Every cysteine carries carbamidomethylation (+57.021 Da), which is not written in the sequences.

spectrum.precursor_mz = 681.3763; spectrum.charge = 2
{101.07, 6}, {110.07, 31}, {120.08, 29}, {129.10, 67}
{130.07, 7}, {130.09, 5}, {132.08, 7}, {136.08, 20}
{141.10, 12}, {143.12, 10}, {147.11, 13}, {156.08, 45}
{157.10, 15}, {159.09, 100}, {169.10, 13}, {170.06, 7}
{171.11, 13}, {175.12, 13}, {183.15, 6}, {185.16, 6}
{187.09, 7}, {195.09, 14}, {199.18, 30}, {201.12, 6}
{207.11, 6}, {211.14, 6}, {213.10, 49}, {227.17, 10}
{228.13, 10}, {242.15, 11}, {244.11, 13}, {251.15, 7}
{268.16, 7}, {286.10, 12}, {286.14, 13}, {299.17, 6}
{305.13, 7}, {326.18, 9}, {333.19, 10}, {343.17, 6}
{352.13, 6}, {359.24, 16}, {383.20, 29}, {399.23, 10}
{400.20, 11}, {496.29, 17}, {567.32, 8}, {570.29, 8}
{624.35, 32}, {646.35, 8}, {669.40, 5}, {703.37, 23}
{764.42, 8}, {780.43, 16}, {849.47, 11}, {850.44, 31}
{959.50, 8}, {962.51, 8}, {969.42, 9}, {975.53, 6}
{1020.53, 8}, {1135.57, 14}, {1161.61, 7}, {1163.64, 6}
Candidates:
#1 LLDGLFGATN[Deamidated]AIR, 98%
Molecular formula: C61H100N16O19; Monoisotopic mass: 1360.7351 Da; Precursor mass error: +2.2 ppm; Intensity explained: 20%; Cleavages seen: 8 of 12; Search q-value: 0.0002; Precursor neutral mass: 1360.738 Da; Residues the ladder does not order: A8-N10, A11-I12
Explained peaks: 120.08: imm F; 175.12: y1; 199.18: a2; 227.17: b2; 359.24: y3; 399.23: b4; 646.35: y6; 703.37: y7; 850.44: y8; 1020.53: y10; 1135.57: y11

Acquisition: This sample is of Psylliodes chrysocephalus origin. Sample details: material: whole body, adult females (pool of 4). The peptides come from proteins digested with trypsin. Peptides were fragmented with HCD and the spectra were recorded on Q Exactive.